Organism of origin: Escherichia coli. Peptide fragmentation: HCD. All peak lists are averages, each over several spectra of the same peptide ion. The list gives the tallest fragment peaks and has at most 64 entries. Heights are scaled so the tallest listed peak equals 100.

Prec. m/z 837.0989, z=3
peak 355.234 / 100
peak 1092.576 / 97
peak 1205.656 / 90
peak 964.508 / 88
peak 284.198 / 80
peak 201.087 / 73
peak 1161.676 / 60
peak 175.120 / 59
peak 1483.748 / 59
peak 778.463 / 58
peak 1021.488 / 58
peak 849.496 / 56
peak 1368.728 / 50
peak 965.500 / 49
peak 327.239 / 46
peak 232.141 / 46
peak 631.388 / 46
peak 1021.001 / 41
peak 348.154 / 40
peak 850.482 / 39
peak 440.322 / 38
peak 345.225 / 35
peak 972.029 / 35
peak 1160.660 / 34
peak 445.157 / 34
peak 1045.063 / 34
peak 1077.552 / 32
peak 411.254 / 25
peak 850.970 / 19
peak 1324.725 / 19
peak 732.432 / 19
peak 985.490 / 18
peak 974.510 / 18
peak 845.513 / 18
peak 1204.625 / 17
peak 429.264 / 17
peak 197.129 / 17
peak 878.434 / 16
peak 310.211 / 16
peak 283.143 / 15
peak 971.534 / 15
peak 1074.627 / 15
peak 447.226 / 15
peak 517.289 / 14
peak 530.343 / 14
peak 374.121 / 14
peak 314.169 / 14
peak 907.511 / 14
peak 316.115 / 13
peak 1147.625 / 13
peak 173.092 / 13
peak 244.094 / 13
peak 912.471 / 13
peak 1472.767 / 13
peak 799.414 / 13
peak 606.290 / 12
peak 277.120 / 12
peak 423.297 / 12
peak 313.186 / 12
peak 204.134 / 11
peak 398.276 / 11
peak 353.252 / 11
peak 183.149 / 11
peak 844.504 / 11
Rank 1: LGLALAEDEIDYLQDAFTK[Carboxymethyl]LGR (0.90)
Modifications: carboxymethylation on K19
Molecular formula: C112H177N27O38
Calculated monoisotopic mass: 2508.2748 Da
Cleavages seen: 9 of 21
From protein: Phosphoribosylformylglycinamidine synthase (purL, P15254)
Location: 178-199
Order taken from the database: L1-L3, A6-E9, I10-Q14, A16-K19
Assignments:
175.12,y1
232.14,y2
284.20,b3
314.17,int(LAE)
316.12,int(AED)
327.24,a4
345.23,y3
355.23,b4
374.12,int(EDE)
445.16,int(AEDE)
799.41,y13^2+
850.48,y7
912.47,b9
965.50,y8
1021.49,y17^2+